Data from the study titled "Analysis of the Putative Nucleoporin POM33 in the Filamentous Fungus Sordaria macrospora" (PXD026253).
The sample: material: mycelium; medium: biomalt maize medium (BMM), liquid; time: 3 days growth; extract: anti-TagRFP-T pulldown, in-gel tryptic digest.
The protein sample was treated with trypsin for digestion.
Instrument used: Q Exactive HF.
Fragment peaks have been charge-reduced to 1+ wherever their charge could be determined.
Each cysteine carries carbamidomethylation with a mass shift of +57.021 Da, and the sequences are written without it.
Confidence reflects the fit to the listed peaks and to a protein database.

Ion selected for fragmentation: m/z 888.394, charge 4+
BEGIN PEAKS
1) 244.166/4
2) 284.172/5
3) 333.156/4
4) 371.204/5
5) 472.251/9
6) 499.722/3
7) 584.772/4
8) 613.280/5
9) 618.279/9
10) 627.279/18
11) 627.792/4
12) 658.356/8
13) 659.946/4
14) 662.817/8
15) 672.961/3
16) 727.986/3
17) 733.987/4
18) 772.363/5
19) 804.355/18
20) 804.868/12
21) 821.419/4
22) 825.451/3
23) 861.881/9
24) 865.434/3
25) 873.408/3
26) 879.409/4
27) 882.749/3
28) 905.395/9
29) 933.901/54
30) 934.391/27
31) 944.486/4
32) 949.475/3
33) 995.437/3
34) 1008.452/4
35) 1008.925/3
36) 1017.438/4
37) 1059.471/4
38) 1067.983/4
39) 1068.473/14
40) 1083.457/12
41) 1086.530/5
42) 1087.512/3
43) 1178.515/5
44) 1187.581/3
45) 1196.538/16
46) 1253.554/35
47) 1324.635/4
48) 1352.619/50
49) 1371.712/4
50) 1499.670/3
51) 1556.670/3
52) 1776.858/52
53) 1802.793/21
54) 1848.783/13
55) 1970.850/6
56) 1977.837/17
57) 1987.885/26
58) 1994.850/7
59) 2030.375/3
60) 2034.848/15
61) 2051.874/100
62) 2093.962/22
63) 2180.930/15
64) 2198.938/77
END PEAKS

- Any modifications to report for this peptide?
  Yes, the peptide is modified: oxidation on M22.

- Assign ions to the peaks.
  y2 (284.172); y3 (371.204); y4 (472.251); y6 (658.356); y7 (821.419); y8 (949.475); y9 (1086.530); y10 (1187.581); y14++ (804.355); y15++ (861.881); y16++ (905.395); y17++ (933.901); y18 (1994.850); y19 (2051.874); y20 (2198.938); b10 (1083.457); b11 (1196.538); b12 (1253.554); b12++ (627.279); b13 (1352.619); b14 (1499.670); y14-CH4SO++ (772.363); y17-CH4SO (1802.793); y17-H2O (1848.783); y18-NH3 (1977.837); y19-CH4SO (1987.885); y19-NH3 (2034.848); y19-H2O++ (1017.438); y20-H2O (2180.930); b11-H2O (1178.515); b12-H2O++ (618.279); a13 (1324.635); internal FGQ (333.156)

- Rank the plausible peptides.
  - ASWDQDHSVGLGVFGQGSDGSM(ox)ETHQYSVTSHK [0.99]

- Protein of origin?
  Endoplasmic reticulum-Golgi intermediate compartment protein (SMACR_04901, A0A8S8ZLH8), residues 328 to 360.

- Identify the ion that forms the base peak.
  The peak at m/z 2051.874 is the ion y19, which here means the last 19 residues (GQGSDGSMETHQYSVTSHK), charge 1+.

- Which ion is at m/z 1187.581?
  m/z 1187.581: y10, the last 10 residues (THQYSVTSHK), charge 1+.